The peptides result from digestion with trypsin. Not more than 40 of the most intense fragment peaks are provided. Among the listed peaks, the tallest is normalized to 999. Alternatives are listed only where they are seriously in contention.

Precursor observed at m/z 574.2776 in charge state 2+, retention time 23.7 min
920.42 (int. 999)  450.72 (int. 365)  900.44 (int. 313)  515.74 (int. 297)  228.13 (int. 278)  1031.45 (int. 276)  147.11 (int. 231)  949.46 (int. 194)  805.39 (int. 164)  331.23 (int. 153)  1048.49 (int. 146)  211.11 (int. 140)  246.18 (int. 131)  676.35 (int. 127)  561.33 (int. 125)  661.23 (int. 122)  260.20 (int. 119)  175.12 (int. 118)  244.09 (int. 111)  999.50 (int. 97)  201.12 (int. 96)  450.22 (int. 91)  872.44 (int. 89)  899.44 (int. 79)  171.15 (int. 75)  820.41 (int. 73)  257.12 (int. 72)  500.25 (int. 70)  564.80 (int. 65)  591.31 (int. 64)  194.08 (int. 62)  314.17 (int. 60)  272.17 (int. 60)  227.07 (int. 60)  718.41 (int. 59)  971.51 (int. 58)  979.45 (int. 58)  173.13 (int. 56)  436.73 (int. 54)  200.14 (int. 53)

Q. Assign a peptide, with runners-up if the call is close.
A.
- VQDEDTEALK (very strong, 99%)

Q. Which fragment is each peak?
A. 147.11 = y1 | 200.14 = a2 | 211.11 = b2-NH3 | 228.13 = b2 | 244.09 = QD internal | 260.20 = y2 | 314.17 = EAL internal | 331.23 = y3 | 515.74 = y9-H2O++ | 561.33 = y5 | 676.35 = y6 | 805.39 = y7 | 920.42 = y8 | 1031.45 = y9-NH3 | 1048.49 = y9

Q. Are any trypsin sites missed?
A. Missed sites: 0.

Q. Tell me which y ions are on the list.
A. y1, y2, y3, y5, y6, y7, y8 and y9.

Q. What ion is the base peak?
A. The ion at m/z 920.42 is y8, corresponding to the last 8 residues (DEDTEALK), charge 1+.

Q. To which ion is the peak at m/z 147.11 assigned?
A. At m/z 147.11 the ion is y1, which denotes the last residue (K), charge 1+.